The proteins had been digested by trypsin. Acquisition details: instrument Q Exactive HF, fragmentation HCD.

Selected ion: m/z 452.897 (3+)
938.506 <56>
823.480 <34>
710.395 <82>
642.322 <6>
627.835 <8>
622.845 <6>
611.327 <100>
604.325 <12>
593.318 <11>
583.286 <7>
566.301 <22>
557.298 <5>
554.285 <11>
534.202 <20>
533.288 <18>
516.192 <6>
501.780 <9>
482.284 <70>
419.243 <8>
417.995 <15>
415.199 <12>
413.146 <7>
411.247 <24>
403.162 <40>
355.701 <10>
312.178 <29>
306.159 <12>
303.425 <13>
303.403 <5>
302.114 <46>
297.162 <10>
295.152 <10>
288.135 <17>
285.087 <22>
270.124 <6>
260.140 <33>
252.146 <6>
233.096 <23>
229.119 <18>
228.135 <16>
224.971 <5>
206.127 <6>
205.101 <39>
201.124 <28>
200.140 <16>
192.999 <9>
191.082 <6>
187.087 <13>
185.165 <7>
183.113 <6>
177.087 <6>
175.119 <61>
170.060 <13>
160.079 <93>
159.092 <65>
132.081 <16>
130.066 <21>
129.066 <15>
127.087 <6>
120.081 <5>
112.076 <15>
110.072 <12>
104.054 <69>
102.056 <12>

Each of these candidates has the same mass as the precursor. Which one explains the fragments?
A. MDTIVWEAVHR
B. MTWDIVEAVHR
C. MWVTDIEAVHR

Choose B, MTWDIVEAVHR.

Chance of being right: 99%
Ion assignments: 611.33 -> y5, 710.40 -> y6, 482.28 -> y4, 104.05 -> imm M, 159.09 -> imm W, 175.12 -> y1, 938.51 -> y8, 302.11 -> internal-WD, 403.16 -> internal-TWD, 205.10 -> a2, 823.48 -> y7, 260.14 -> internal-TW-CO, 312.18 -> y2, 201.12 -> internal-DI-CO, 411.25 -> y3, 233.10 -> b2, 534.20 -> b4, 229.12 -> internal-DI, 288.14 -> internal-TW, 415.20 -> internal-WDI, 110.07 -> imm H, 102.06 -> imm E, 593.32 -> y5-H2O, 554.29 -> y9-NH3^2, 295.15 -> y2-NH3, 297.16 -> y5-H2O^2, 355.70 -> y6^2, 206.13 -> y3^2, 516.19 -> b4-H2O, 270.12 -> internal-TW-H2O